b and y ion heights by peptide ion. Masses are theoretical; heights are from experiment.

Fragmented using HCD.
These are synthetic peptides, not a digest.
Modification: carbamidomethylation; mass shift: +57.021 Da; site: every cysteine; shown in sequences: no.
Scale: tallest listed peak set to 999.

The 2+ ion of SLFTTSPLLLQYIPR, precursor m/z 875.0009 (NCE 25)
201.123   100 b(2),
272.172   290 y(2),
348.192   110 b(3),
385.256   90 y(3),
449.239   90 b(4),
548.319   90 y(4),
550.287   30 b(5),
556.845   80 y(9)++,
600.361   40 y(10)++,
637.319   60 b(6),
650.885   10 y(11)++,
676.378   160 y(5),
701.409   20 y(12)++,
774.943   100 y(13)++,
789.462   180 y(6),
847.456   20 b(8),
902.546   70 y(7),
960.540   30 b(9),
1015.630   30 y(8),
1073.624   20 b(10),
1112.683   999 y(9),
1199.715   420 y(10),
1201.683   10 b(11),
1300.762   230 y(11),
1364.746   30 b(12),
1401.810   170 y(12),
1477.830   20 b(13),
1548.878   40 y(13)

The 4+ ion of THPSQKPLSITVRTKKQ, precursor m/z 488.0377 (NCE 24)
147.076   20 y(1),
239.114   347 b(2),
424.266   102 y(11)+++,
530.827   20 y(9)++,
551.257   20 b(5),
571.012   999 y(15)+++,
635.896   143 y(11)++

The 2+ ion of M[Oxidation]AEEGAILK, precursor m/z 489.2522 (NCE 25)
147.113   350 y(1),
219.080   579 b(2),
260.197   300 y(2),
348.122   230 b(3),
373.281   90 y(3),
380.216   30 y(7)++,
444.318   80 y(4),
477.165   30 b(4),
501.340   360 y(5),
605.224   70 b(6),
630.382   509 y(6),
718.308   30 b(7),
759.425   999 y(7),
830.462   370 y(8)

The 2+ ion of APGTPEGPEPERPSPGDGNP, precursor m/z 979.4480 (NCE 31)
169.097   100 b(2),
226.119   60 b(3),
327.166   380 b(4),
553.262   170 b(6),
561.762   90 y(11)++,
610.283   80 b(7),
674.810   40 y(13)++,
703.321   110 y(14)++,
767.842   20 y(15)++,
816.368   999 y(16)++,
836.378   180 b(9),
866.892   60 y(17)++,
895.403   40 y(18)++,
896.422   619 y(9),
943.929   140 y(19)++,
1025.465   40 y(10),
1062.474   100 b(11),
1122.517   559 y(11),
1251.560   30 y(12),
1348.613   180 y(13),
1405.634   190 y(14),
1534.677   40 y(15),
1631.730   170 y(16),
1789.799   20 y(18)

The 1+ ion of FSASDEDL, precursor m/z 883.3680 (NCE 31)
132.102   186 y(1),
235.108   999 b(2),
247.129   453 y(2),
306.145   200 b(3),
376.171   80 y(3),
393.177   293 b(4),
491.198   80 y(4),
508.204   400 b(5),
637.246   186 b(6),
649.268   93 y(6),
752.273   226 b(7)

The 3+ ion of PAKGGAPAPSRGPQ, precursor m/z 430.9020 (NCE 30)
147.076   130 y(1),
169.097   110 b(2),
241.640   20 b(6)++,
244.129   280 y(2),
290.166   290 b(7)++,
297.192   50 b(3),
301.151   60 y(3),
321.172   529 y(6)++,
325.685   110 b(8)++,
354.214   30 b(4),
374.211   30 b(9)++,
405.217   30 y(8)++,
411.235   40 b(5),
440.735   50 y(9)++,
457.252   10 y(4),
482.272   290 b(6),
495.778   40 b(11)++,
524.288   270 b(12)++,
544.284   160 y(5),
579.325   20 b(7),
597.323   30 y(13)++,
641.337   999 y(6),
650.362   80 b(8),
712.374   120 y(7),
809.426   40 y(8)

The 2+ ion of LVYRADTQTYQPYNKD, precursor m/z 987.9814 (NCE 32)
213.160   36 b(2),
262.140   229 y(2),
376.183   301 y(3),
524.775   60 b(9)++,
532.324   60 b(4),
539.246   60 y(4),
606.306   24 b(10)++,
636.299   710 y(5),
670.336   24 b(11)++,
718.388   217 b(6),
764.357   24 y(6),
819.436   48 b(7),
927.421   36 y(7),
947.495   180 b(8),
1048.542   156 b(9),
1211.605   265 b(10),
1257.575   60 y(10),
1339.664   999 b(11),
1599.740   120 y(13),
1713.823   84 b(14)

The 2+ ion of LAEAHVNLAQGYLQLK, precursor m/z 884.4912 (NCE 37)
147.113   649 y(1),
185.128   729 b(2),
260.197   609 y(2),
314.171   390 b(3),
385.208   80 b(4),
388.255   280 y(3),
460.253   60 b(9)++,
501.340   430 y(4),
522.267   999 b(5),
524.283   60 b(10)++,
552.793   140 b(11)++,
621.336   659 b(6),
664.403   60 y(5),
721.424   310 y(6),
735.378   719 b(7),
848.462   509 b(8),
849.483   220 y(7),
919.500   579 b(9),
920.520   410 y(8),
1033.604   180 y(9),
1047.558   260 b(10),
1104.580   599 b(11),
1147.647   290 y(10),
1246.715   250 y(11),
1267.643   390 b(12),
1380.727   160 b(13),
1383.774   80 y(12)

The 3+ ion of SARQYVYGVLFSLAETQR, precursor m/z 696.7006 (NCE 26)
175.119   89 y(1),
303.178   67 y(2),
404.225   200 y(3),
463.230   222 b(8)++,
476.248   89 y(8)++,
512.764   488 b(9)++,
533.268   511 y(4),
569.306   289 b(10)++,
604.305   999 y(5),
606.299   133 b(5),
642.840   89 b(11)++,
686.356   89 b(12)++,
705.368   155 b(6),
717.389   400 y(6),
804.421   777 y(7),
868.431   89 b(7),
925.453   355 b(8),
951.489   688 y(8),
1024.521   599 b(9),
1064.573   155 y(9),
1137.605   244 b(10)

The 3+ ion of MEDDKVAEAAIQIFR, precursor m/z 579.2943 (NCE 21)
175.119   60 y(1),
261.090   240 b(2),
282.169   120 y(4)++,
322.187   190 y(2),
338.711   270 y(5)++,
374.229   60 y(6)++,
376.117   10 b(3),
395.176   20 b(7)++,
409.748   70 y(7)++,
435.271   390 y(3),
459.697   110 b(8)++,
474.269   30 y(8)++,
495.216   400 b(9)++,
509.788   20 y(9)++,
530.734   619 b(10)++,
563.330   999 y(4),
587.276   250 b(11)++,
619.239   30 b(5),
651.306   200 b(12)++,
676.414   539 y(5),
680.883   40 y(12)++,
707.848   80 b(13)++,
718.308   40 b(6),
738.396   739 y(13)++,
747.451   270 y(6),
789.345   70 b(7),
802.918   490 y(14)++,
818.488   130 y(7),
918.387   120 b(8),
947.531   40 y(8),
989.424   130 b(9),
1018.568   40 y(9),
1060.462   490 b(10),
1173.546   80 b(11),
1301.604   10 b(12)